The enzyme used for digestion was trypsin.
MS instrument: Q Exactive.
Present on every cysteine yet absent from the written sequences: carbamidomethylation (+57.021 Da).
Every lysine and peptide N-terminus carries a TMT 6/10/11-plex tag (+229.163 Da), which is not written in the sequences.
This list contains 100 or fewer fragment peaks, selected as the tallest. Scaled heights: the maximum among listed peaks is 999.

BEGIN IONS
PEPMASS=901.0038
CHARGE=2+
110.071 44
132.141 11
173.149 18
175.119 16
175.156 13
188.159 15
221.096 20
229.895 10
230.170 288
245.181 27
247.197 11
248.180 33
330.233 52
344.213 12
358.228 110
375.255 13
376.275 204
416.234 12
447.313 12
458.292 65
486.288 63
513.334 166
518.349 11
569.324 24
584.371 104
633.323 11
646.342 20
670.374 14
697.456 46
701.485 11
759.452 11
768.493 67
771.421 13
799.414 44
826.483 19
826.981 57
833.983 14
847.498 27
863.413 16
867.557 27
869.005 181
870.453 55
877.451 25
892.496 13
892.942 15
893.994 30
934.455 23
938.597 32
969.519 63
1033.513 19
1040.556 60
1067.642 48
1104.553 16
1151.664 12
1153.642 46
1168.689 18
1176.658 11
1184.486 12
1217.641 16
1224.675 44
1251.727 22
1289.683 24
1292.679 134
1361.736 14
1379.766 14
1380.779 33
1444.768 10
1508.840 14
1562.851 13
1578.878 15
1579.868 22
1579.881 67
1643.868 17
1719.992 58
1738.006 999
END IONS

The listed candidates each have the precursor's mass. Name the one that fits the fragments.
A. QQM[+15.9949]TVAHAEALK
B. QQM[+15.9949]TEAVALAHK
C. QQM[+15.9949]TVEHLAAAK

B fits best.

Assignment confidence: 99%
What each peak is: 376.28 = y1, 513.33 = y2, 584.37 = y3, 697.46 = y4, 768.49 = y5, 867.56 = y6, 938.60 = y7, 1067.64 = y8, 1168.69 = y9, 358.23 = b1, 486.29 = b2, 633.32 = b3, 863.41 = b5, 934.46 = b6, 1033.51 = b7, 1104.55 = b8, 1217.64 = b9, 1151.66 = y9-NH3, 1251.73 = y10-CH4SO, 569.32 = b3-CH4SO, 670.37 = b4-CH4SO, 799.41 = b5-CH4SO, 870.45 = b6-CH4SO, 969.52 = b7-CH4SO, 1040.56 = b8-CH4SO, 1153.64 = b9-CH4SO, 1224.68 = b10-CH4SO, 1361.74 = b11-CH4SO, 330.23 = a1, 458.29 = a2, 869.01 = precursor-CH4SO++, 892.50 = precursor-NH3++, 110.07 = H immonium, 230.17 = intact tag